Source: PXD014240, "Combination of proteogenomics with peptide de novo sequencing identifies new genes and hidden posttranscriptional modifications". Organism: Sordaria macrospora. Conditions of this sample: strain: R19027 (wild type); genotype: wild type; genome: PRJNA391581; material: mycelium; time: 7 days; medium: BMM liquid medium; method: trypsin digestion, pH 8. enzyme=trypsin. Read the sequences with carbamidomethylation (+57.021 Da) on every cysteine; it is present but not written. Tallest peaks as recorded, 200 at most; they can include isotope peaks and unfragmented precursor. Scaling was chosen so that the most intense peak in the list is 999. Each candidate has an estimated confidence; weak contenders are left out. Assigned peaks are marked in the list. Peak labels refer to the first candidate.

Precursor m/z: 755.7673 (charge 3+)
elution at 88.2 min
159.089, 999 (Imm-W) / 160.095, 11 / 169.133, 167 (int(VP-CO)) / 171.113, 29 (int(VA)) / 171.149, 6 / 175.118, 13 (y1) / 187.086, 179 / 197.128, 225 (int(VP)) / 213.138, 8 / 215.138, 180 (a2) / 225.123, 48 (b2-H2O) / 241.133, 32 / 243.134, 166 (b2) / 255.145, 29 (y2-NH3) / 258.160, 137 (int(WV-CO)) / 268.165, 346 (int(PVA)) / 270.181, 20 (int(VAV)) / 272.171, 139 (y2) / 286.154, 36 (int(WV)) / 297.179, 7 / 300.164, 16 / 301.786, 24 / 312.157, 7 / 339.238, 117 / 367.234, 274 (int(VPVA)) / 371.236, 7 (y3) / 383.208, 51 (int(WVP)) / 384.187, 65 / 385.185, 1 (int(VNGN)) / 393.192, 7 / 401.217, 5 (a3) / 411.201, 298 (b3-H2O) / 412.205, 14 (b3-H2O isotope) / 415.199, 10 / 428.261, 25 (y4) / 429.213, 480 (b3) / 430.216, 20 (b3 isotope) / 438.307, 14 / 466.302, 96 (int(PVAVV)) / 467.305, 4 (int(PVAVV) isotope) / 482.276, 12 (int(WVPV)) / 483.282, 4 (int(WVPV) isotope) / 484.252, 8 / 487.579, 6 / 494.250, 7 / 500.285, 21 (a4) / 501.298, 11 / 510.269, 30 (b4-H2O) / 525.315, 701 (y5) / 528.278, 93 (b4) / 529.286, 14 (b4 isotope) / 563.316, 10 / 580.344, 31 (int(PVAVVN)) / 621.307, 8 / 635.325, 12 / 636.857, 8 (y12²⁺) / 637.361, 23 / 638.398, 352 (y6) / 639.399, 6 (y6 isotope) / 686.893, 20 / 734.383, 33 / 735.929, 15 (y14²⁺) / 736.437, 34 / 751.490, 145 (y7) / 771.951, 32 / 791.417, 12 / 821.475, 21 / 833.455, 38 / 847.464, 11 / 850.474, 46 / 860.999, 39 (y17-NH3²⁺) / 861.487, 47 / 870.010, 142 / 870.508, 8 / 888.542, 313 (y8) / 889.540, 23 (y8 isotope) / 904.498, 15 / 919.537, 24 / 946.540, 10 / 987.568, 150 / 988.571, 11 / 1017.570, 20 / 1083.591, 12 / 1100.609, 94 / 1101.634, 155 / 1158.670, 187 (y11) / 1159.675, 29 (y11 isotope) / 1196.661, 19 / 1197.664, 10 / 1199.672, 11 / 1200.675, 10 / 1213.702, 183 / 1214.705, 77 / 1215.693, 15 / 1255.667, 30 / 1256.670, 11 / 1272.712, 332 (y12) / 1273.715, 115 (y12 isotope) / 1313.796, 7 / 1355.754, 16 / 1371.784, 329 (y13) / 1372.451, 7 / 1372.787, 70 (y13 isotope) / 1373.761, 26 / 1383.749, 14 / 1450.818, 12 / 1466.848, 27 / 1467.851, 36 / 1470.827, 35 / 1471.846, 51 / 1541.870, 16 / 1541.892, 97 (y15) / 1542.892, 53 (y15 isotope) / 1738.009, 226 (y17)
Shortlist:
* ELWVPVAVVNGNVHILPGVPR | 0.99
Modified residues: none
Monoisotopic mass: 2264.2794 Da
Bond coverage: 16 of 20
Source protein: MoaB/Mog domain-containing protein (SMACR_09274, A0A8S8ZH58)